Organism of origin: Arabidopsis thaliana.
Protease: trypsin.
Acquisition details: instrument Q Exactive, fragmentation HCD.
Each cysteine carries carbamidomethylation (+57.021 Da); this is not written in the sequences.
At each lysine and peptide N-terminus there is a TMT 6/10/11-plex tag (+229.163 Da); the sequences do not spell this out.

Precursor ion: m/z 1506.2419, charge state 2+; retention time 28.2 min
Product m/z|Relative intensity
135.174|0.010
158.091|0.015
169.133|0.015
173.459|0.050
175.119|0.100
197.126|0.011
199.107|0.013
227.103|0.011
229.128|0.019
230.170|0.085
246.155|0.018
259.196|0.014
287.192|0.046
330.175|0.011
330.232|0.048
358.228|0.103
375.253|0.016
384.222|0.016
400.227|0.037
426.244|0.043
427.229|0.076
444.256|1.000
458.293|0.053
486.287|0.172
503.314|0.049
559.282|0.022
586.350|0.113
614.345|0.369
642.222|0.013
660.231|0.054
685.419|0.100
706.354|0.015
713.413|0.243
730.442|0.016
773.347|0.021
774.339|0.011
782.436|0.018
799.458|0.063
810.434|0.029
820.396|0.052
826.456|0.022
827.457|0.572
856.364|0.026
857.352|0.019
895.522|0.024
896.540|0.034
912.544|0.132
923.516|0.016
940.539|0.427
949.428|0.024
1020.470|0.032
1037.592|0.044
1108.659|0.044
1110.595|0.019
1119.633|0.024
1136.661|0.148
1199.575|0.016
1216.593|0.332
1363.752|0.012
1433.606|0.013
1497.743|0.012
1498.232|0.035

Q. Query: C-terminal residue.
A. Arginine (R)

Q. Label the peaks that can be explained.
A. 444.256 (y4), 827.457 (b6), 940.539 (b7), 614.345 (b4), 1216.593 (y11), 713.413 (b5), 486.287 (b3), 1136.661 (b9), 912.544 (a7), 586.350 (a4), 358.228 (b2), 175.119 (y1), 685.419 (a5), 230.170 (whole tag), 427.229 (y4-NH3), 799.458 (a6), 660.231 (internal-PEGCTD), 458.293 (a3), 820.396 (y7), 330.232 (a2), 287.192 (b1), 1108.659 (a9), 1037.592 (b8), 426.244 (y4-H2O), 1020.470 (y9), 810.434 (b6-NH3), 1119.633 (b9-NH3), 949.428 (y8), 559.282 (y5), 229.128 (y2-NH3), 246.155 (y2), 923.516 (b7-NH3), 1199.575 (y22++), 158.091 (y1-NH3), 706.354 (y6), 169.133 (internal-PV-CO), 259.196 (a1), 199.107 (internal-PT), 197.126 (internal-PV), 227.103 (internal-PE), 330.175 (y3-NH3)

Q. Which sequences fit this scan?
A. GAQQVNLPVPEGCTDPVAENFDPTAR, probability 0.99

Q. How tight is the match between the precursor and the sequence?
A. The mass error is +1.2 ppm, as the calculated m/z is 1506.2401.